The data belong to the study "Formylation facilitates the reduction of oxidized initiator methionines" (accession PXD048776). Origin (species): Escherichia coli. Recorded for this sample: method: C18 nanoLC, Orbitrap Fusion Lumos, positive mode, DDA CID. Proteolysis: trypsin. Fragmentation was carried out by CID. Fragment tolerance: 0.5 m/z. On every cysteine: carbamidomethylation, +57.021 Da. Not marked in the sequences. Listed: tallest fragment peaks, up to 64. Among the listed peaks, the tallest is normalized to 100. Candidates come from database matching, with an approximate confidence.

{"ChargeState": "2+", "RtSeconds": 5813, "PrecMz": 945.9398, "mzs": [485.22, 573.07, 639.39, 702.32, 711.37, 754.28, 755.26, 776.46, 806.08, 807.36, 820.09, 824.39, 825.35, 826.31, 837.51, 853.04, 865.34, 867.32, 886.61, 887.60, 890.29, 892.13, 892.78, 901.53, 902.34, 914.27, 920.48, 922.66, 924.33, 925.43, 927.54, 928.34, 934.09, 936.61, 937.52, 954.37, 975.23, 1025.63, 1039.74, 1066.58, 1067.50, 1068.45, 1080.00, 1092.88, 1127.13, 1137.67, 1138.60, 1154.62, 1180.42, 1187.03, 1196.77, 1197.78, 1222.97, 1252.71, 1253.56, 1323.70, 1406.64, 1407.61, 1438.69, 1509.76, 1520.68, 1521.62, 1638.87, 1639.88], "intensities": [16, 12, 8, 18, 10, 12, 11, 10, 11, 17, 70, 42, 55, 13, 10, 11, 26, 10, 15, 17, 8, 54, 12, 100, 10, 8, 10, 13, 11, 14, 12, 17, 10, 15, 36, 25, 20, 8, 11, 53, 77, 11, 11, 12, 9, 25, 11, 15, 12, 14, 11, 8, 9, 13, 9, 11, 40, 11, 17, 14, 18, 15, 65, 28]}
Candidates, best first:
1) WLANPELLEADADAEYA 0.99
Precursor error: -1.7 ppm
Share of listed intensity explained: 49%
Neutral mass: 1889.865 Da
Annotation:
y6: 639.39
y7: 754.28
y8: 825.35
y9: 954.37
y10: 1067.50
y11: 1180.42
y13: 1406.64
y14: 1520.68
b4: 485.22
b6: 711.37
b7: 824.39
b9: 1066.58
b10: 1137.67
b11: 1252.71
b12: 1323.70
b13: 1438.69
b14: 1509.76
b15: 1638.87
b8-NH3: 920.48
b7-NH3 or y8-H2O: 807.36
y8 M+1: 826.31
y10 M+1: 1068.45
b10 M+1: 1138.60
b11 M+1: 1253.56
y13 M+1: 1407.61
y14 M+1: 1521.62
b15 M+1: 1639.88